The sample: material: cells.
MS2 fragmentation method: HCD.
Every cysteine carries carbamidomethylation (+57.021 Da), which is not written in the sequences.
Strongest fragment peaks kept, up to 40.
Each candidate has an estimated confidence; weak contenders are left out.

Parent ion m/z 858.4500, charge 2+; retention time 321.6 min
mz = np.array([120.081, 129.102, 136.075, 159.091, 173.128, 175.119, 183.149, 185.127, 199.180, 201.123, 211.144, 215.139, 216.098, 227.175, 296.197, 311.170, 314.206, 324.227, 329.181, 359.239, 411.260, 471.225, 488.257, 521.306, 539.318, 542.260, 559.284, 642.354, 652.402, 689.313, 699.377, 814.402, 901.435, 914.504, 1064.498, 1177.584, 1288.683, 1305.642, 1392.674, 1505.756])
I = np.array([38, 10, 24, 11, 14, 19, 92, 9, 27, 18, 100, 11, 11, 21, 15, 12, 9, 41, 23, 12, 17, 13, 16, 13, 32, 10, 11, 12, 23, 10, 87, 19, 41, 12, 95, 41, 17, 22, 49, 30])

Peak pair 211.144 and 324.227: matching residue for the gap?
For a gap of 113.083, the match is leucine or isoleucine (L/I), with residue mass 113.084.

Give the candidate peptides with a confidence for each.
PILSQIYSDGPGEALR (0.99)

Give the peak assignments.
175.119: y(1) | 359.239: y(3) | 642.354: y(6) | 699.377: y(7) | 814.402: y(8) | 901.435: y(9) | 1064.498: y(10) | 1177.584: y(11) | 1305.642: y(12) | 1392.674: y(13) | 1505.756: y(14) | 211.144: b(2) | 324.227: b(3) | 411.260: b(4) | 539.318: b(5) | 652.402: b(6) | 521.306: b(5)-H2O | 183.149: a(2) | 173.128: internal LS-CO | 185.127: internal AL | 199.180: internal IL-CO | 201.123: internal LS | 216.098: internal SQ | 227.175: internal IL | 296.197: internal ILS-H2O | 311.170: internal LSQ-H2O | 314.206: internal ILS | 329.181: internal LSQ | 136.075: imm Y